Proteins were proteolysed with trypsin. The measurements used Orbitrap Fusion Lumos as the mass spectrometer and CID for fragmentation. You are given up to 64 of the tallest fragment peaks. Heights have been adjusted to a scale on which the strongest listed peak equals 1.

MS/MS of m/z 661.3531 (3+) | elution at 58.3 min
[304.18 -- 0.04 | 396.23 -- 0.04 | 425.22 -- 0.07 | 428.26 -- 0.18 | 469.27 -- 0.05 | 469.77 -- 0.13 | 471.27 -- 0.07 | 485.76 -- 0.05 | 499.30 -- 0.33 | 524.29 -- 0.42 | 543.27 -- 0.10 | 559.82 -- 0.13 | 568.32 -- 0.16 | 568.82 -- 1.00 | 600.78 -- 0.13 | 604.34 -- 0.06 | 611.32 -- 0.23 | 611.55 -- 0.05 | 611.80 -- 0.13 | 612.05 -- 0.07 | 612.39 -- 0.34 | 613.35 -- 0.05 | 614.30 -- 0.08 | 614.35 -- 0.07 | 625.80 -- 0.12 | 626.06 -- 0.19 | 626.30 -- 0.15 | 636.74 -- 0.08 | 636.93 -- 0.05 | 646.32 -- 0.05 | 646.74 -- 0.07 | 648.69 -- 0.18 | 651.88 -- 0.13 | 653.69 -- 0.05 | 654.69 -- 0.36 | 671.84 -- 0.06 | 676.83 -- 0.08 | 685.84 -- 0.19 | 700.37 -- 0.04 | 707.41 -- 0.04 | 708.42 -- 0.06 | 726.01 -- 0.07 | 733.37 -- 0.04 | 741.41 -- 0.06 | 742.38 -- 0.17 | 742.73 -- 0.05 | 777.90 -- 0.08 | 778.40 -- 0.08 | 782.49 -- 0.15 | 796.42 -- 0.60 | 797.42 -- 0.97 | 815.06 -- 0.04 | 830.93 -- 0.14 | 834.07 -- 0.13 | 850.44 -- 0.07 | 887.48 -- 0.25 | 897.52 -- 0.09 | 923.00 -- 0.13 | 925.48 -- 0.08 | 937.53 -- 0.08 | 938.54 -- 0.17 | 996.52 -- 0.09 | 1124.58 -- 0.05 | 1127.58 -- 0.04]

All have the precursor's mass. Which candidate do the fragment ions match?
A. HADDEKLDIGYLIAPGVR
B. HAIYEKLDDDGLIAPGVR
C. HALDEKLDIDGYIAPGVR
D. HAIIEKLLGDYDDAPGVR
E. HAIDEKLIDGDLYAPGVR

B; HAIYEKLDDDGLIAPGVR. Matching b and y ions: 8 for A, 15 for B, 9 for C, 7 for D and 7 for E.

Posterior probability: 99%
What each peak is:
428.26  y4
499.30  y5
612.39  y6
782.49  y8
897.52  y9
1127.58  y11
830.93  y15 2+
887.48  y16 2+
923.00  y17 2+
614.30  b5
485.76  b8 2+
543.27  b9 2+
600.78  b10 2+
685.84  b12 2+
777.90  b14 2+
304.18  b3-H2O
676.83  b12-H2O 2+
733.37  b13-H2O 2+
778.40  b14 2+ M+1